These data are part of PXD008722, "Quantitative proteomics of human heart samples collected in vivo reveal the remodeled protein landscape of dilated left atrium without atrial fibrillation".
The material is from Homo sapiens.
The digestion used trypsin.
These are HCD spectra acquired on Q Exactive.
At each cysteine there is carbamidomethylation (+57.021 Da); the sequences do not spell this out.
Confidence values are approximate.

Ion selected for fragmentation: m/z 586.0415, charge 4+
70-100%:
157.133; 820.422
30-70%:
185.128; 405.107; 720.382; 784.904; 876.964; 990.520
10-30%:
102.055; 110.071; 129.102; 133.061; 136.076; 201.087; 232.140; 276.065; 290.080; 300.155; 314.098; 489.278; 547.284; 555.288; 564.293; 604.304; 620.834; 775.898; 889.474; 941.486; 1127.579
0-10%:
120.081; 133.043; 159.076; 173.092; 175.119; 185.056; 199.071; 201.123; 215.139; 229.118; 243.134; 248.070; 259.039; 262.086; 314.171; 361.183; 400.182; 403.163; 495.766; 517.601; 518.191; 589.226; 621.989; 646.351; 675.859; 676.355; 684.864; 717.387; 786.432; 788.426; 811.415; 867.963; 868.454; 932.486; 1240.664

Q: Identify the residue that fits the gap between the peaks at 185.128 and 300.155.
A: Between the peaks lies a gap of 115.027, matching aspartate (D), for which the residue mass is 115.027.

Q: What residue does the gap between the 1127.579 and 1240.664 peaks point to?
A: Measured gap 113.085 versus residue mass 113.084: a match to leucine or isoleucine (L/I).

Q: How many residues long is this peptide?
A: Length: 21 residues.

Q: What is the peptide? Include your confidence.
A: ALDCELAEAQLHTTAIDKEGR
Estimated confidence: very strong

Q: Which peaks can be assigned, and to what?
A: [(175.119, "y1"), (232.140, "y2"), (361.183, "y3"), (489.278, "y4"), (604.304, "y5"), (717.387, "y6"), (788.426, "y7"), (889.474, "y8"), (990.520, "y9"), (495.766, "y9++"), (1127.579, "y10"), (564.293, "y10++"), (1240.664, "y11"), (620.834, "y11++"), (684.864, "y12++"), (720.382, "y13++"), (784.904, "y14++"), (820.422, "y15++"), (547.284, "y15+++"), (876.964, "y16++"), (941.486, "y17++"), (185.128, "b2"), (300.155, "b3"), (589.226, "b5"), (555.288, "y10-H2O++"), (675.859, "y12-H2O++"), (676.355, "y12-NH3++"), (775.898, "y14-H2O++"), (811.415, "y15-H2O++"), (867.963, "y16-H2O++"), (868.454, "y16-NH3++"), (932.486, "y17-H2O++"), (157.133, "a2"), (173.092, "TA internal"), (201.087, "AE internal"), (201.123, "LD-CO internal"), (215.139, "EL-CO internal"), (229.118, "LD internal"), (243.134, "EL internal"), (248.070, "DC-CO internal"), (262.086, "CE-CO internal"), (276.065, "DC internal"), (290.080, "CE internal"), (314.171, "ELA internal"), (400.182, "AEAQ internal"), (403.163, "CEL internal"), (405.107, "DCE internal"), (518.191, "LDCE internal"), (102.055, "imm E"), (110.071, "imm H"), (133.043, "imm C(cam)")]

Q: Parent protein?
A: E3 ubiquitin-protein ligase UBR1 (UBR1, Q8IWV7), residues 248 to 268.

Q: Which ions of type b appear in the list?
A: b2, b3 and b5.